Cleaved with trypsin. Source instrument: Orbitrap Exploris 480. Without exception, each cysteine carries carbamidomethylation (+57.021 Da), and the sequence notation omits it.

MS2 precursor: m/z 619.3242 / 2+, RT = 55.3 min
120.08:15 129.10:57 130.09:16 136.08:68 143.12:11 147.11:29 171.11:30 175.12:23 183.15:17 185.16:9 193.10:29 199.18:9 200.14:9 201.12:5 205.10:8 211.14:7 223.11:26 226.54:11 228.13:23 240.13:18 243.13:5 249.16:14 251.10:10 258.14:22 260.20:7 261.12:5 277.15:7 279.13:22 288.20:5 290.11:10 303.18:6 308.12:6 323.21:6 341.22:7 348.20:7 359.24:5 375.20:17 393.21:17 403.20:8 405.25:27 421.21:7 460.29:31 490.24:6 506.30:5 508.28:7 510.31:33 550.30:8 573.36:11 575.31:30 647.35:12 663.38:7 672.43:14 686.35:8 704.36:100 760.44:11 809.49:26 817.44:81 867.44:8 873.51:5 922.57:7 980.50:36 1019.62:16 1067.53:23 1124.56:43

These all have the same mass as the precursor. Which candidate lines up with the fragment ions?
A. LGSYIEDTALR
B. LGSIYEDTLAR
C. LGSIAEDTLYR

A (LGSYIEDTALR). Matching b and y ions: 13 for A, 10 for B and 7 for C.

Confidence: confident, 99%
Peak assignments:
- 175.12: y1
- 288.20: y2
- 359.24: y3
- 460.29: y4
- 575.31: y5
- 704.36: y6
- 817.44: y7
- 980.50: y8
- 1067.53: y9
- 1124.56: y10
- 171.11: b2
- 258.14: b3
- 421.21: b4
- 686.35: y6-H2O
- 240.13: b3-H2O
- 403.20: b4-H2O
- 143.12: a2
- 393.21: a4
- 223.11: int SY-CO
- 243.13: int IE
- 249.16: int YI-CO
- 251.10: int SY
- 277.15: int YI
- 290.11: int GSY-H2O
- 308.12: int GSY
- 136.08: Imm-Y